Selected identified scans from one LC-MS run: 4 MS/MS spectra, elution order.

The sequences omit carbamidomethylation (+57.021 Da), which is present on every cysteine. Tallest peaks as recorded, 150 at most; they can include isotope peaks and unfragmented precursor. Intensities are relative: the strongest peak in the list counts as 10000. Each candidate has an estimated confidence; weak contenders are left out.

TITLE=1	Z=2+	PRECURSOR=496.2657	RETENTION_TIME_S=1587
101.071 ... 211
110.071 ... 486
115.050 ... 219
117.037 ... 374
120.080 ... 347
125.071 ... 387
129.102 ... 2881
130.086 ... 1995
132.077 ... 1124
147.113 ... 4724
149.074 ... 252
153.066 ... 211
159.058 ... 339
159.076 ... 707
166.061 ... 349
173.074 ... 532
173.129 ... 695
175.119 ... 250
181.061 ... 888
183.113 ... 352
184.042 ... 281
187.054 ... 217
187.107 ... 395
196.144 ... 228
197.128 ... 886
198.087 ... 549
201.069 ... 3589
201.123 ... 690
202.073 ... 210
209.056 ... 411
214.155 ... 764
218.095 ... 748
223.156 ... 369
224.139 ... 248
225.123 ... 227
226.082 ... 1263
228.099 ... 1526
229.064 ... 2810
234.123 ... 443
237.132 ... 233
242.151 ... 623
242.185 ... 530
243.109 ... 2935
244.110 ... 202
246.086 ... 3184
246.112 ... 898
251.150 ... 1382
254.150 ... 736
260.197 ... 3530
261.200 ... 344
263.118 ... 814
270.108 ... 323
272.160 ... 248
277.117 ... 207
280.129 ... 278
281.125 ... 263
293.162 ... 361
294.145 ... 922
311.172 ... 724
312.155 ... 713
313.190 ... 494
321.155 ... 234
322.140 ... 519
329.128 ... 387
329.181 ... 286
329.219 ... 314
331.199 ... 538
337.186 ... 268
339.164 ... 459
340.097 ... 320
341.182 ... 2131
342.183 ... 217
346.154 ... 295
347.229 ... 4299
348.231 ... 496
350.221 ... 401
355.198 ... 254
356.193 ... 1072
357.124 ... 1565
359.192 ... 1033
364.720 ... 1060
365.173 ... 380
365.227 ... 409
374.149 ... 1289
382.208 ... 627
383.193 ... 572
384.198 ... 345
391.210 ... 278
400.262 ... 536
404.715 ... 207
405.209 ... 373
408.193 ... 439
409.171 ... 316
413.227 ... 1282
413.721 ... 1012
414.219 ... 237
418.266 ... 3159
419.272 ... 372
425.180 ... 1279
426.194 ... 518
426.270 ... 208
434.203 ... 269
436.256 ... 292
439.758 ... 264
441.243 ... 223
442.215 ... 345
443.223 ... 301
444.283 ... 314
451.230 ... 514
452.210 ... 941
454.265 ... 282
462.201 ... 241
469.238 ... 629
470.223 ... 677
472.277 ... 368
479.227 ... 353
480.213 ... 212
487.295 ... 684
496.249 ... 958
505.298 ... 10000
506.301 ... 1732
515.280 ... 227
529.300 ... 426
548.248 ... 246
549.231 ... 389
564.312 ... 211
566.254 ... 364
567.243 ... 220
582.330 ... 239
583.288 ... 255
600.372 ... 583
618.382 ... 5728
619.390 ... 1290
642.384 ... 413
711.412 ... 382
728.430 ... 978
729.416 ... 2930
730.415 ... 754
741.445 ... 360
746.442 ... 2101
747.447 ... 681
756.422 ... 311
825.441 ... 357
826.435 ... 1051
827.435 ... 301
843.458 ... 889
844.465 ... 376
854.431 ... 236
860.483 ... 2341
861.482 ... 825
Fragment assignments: y1 at 147.113; y2 at 260.197; y3 at 347.229; y4 at 418.266; y5 at 505.298; y6 at 618.382; y7 at 746.442; y8 at 860.483; b3 at 374.149; y1-H2O at 129.102; y1-NH3 at 130.086; y2-H2O at 242.185; y3-H2O at 329.219; y4-NH3++ at 201.123; y6-H2O at 600.372; y7-H2O at 728.430; y7-NH3 at 729.416; y7-H2O++ at 364.720; y8-NH3 at 843.458; b2-NH3 at 229.064; b3-NH3 at 357.124; a2 at 218.095; a3 at 346.154; SA internal at 159.076; QL-CO internal at 214.155; QL internal at 242.151; NQ internal at 243.109; LSA-H2O internal at 254.150; LSA internal at 272.160; QLS-H2O internal at 311.172; QLS internal at 329.181; NQL internal at 356.193; LSAS internal at 359.192; NQLS internal at 443.223; Q immonium at 101.071; NQ internal isotope at 244.110; y2 isotope at 261.200; y3 isotope at 348.231; y4 isotope at 419.272; y5 isotope at 506.301; y6 isotope at 619.390; y7-NH3 isotope at 730.415; y7 isotope at 747.447; y8-NH3 isotope at 844.465; y8 isotope at 861.482
Peptide candidates:
1) MNQLSASLK (confidence 0.99)
Mods: none | Error: +0.0 ppm

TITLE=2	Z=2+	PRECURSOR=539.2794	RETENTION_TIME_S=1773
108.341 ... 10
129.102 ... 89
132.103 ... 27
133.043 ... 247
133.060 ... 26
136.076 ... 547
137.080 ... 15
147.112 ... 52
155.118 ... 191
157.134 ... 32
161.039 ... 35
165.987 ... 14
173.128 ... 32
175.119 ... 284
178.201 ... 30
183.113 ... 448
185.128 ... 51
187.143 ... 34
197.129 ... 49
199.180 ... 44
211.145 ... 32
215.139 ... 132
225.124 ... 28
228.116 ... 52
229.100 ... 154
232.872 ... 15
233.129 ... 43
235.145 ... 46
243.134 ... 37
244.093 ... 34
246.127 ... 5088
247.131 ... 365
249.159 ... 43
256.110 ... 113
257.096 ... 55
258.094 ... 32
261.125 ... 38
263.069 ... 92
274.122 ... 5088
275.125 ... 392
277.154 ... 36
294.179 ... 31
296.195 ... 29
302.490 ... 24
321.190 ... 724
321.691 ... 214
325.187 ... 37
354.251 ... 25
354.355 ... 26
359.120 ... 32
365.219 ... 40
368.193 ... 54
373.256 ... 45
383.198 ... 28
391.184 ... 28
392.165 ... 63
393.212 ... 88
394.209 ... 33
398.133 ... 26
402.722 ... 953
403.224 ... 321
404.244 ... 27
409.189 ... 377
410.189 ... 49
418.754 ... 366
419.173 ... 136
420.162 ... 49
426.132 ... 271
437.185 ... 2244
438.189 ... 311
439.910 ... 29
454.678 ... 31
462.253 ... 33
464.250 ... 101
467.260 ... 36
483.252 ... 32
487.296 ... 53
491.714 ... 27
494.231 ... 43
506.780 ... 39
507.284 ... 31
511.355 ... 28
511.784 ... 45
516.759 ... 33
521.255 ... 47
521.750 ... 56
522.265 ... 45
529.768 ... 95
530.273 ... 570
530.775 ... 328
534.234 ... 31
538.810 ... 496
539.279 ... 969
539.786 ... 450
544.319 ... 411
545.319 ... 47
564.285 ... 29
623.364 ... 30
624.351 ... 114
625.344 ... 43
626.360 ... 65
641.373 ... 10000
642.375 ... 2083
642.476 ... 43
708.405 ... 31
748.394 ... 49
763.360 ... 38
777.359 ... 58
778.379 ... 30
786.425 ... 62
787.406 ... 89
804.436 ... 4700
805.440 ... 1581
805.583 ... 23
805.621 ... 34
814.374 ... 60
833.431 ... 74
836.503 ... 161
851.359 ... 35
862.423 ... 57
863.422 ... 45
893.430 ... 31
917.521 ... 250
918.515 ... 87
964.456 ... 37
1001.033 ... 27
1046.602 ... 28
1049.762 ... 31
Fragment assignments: y1 at 175.119; y3 at 373.256; y4 at 487.296; y5 at 544.319; y6 at 641.373; y6++ at 321.190; y7 at 804.436; y7++ at 402.722; y8 at 917.521; b2 at 274.122; b3 at 437.185; b4 at 534.234; y6-NH3 at 624.351; y7-NH3 at 787.406; y7-NH3++ at 394.209; b2-H2O at 256.110; b3-H2O at 419.173; a1 at 133.043; a2 at 246.127; a3 at 409.189; precursor-H2O++ at 530.273; precursor++ at 539.279; YP-CO internal at 233.129; LY-CO internal at 249.159; YP internal at 261.125; LY internal at 277.154; PGNV internal at 368.193; PGNVV internal at 467.260; Y immonium at 136.076; Y immonium isotope at 137.080; a2 isotope at 247.131; b2 isotope at 275.125; y6++ isotope at 321.691; y7++ isotope at 403.224; a3 isotope at 410.189; b3 isotope at 438.189; precursor-H2O++ isotope at 530.775; y5 isotope at 545.319; y6 isotope at 642.375; y7 isotope at 805.440
Peptide candidates:
1) CLYPGNVVR (confidence 0.99)
Mods: only the fixed ones | Error: +0.5 ppm

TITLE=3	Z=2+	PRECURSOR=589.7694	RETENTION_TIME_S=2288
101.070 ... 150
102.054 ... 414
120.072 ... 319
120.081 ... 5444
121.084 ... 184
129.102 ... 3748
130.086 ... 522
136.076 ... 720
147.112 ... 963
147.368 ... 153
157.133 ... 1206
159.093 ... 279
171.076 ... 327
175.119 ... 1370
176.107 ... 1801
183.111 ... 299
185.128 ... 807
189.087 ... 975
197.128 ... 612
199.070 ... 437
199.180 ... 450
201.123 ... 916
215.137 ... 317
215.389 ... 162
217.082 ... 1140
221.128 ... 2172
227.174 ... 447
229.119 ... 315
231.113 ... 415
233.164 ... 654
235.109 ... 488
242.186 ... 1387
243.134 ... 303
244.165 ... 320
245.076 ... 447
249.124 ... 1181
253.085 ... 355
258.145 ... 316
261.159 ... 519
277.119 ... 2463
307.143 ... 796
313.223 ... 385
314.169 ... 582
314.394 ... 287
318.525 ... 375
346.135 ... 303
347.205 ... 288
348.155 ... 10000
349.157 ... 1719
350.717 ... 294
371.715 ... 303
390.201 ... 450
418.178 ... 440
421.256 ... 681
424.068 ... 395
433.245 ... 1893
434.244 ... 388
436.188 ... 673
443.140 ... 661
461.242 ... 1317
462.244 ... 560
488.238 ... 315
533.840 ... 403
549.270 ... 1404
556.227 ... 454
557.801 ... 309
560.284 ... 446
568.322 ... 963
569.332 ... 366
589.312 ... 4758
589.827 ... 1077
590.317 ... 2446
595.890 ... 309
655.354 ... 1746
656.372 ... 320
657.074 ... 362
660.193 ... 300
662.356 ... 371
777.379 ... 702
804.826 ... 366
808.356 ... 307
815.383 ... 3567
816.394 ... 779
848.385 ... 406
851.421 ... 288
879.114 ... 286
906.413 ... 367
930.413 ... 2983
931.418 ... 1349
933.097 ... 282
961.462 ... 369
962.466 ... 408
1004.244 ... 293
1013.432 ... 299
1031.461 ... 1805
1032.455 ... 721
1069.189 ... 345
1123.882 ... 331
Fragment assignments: y1 at 175.119; y3 at 421.256; y4 at 568.322; y5 at 655.354; y6 at 815.383; y7 at 930.413; y8 at 1031.461; b2 at 249.124; b2-H2O at 231.113; b3-H2O at 346.135; a2 at 221.128; F immonium at 120.081; F immonium isotope at 121.084; y7 isotope at 931.418; y8 isotope at 1032.455
Peptide candidates:
1) FTDCSFFVR (confidence 0.99)
Mods: only the fixed ones | Error: +1.4 ppm

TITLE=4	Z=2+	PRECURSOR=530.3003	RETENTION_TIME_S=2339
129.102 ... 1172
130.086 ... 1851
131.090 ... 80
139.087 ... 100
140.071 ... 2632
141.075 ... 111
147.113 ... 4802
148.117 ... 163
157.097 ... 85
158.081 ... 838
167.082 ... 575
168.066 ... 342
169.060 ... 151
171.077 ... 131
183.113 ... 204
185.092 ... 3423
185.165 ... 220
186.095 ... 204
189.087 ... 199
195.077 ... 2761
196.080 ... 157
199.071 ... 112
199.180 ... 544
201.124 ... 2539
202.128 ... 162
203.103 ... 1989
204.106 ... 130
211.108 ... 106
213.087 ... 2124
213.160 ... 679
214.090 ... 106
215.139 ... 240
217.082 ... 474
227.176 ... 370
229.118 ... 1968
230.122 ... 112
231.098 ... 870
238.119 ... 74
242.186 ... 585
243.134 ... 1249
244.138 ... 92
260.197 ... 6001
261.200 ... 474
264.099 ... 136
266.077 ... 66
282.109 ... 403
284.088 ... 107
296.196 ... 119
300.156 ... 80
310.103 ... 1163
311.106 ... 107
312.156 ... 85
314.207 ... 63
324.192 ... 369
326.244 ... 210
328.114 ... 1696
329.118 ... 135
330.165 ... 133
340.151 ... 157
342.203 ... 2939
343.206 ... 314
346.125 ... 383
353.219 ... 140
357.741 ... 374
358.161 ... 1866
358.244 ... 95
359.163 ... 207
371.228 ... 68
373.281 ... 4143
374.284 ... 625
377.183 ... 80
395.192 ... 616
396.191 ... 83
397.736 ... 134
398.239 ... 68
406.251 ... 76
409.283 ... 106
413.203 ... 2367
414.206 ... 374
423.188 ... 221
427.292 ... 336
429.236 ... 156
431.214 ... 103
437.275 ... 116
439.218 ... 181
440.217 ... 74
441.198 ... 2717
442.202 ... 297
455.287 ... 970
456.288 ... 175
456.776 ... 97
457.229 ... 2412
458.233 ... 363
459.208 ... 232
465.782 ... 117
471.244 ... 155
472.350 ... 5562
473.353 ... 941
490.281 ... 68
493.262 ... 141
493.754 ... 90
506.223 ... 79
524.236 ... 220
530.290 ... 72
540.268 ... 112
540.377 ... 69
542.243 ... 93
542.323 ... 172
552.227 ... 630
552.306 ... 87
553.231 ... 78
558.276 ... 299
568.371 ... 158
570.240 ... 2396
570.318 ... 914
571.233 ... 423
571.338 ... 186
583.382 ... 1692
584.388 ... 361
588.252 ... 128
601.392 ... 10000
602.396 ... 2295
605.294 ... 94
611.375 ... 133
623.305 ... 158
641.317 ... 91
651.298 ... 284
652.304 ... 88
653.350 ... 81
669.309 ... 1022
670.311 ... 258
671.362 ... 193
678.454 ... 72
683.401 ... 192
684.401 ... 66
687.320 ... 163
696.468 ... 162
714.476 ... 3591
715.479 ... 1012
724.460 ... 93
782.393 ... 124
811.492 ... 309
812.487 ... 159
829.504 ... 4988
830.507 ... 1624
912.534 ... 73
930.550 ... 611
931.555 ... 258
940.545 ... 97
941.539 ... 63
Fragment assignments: y1 at 147.113; y2 at 260.197; y3 at 373.281; y4 at 472.350; y5 at 601.392; y6 at 714.476; y6++ at 357.741; y7 at 829.504; y8 at 930.550; y8++ at 465.782; b2 at 231.098; b3 at 346.125; b4 at 459.208; b5 at 588.252; b6 at 687.320; y1-H2O at 129.102; y1-NH3 at 130.086; y2-H2O at 242.186; y5-H2O at 583.382; y6-H2O at 696.468; y7-H2O at 811.492; y7-H2O++ at 406.251; y8-H2O at 912.534; y8-H2O++ at 456.776; b2-H2O at 213.087; b3-H2O at 328.114; b4-H2O at 441.198; b5-H2O at 570.240; b6-H2O at 669.309; b7-H2O at 782.393; a2 at 203.103; a4 at 431.214; VI-CO internal at 185.165; TD-CO internal at 189.087; TD-H2O internal at 199.071; II-CO internal at 199.180; DL-CO internal at 201.124; VI internal at 213.160; LE-CO internal at 215.139; TD internal at 217.082; II internal at 227.176; DL internal at 229.118; LE internal at 243.134; TDL-H2O internal at 312.156; LEV-H2O internal at 324.192; VII internal at 326.244; TDL internal at 330.165; DLE-H2O internal at 340.151; LEV internal at 342.203; DLE internal at 358.161; LEVI internal at 455.287; DLEV internal at 457.229; y1-NH3 isotope at 131.090; y1 isotope at 148.117; DL-CO internal isotope at 202.128; a2 isotope at 204.106; b2-H2O isotope at 214.090; DL internal isotope at 230.122; LE internal isotope at 244.138; y2 isotope at 261.200; b3-H2O isotope at 329.118; LEV internal isotope at 343.206; y6++ isotope at 358.244; DLE internal isotope at 359.163; y3 isotope at 374.284; b4-H2O isotope at 442.202; LEVI internal isotope at 456.288; DLEV internal isotope at 458.233; y4 isotope at 473.353; y5-H2O isotope at 584.388; y5 isotope at 602.396; b6-H2O isotope at 670.311; y6 isotope at 715.479; y7 isotope at 830.507; y8 isotope at 931.555
Peptide candidates:
1) ETDLEVIIK (confidence 0.99)
Mods: none | Error: +0.1 ppm

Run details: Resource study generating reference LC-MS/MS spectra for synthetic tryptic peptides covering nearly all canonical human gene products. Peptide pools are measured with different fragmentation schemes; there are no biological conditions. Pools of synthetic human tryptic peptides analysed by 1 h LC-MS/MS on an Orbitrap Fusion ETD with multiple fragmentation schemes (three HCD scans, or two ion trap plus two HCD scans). Conditions of this sample: run type: standard. These are HCD spectra. Sample: chemically synthesised peptides.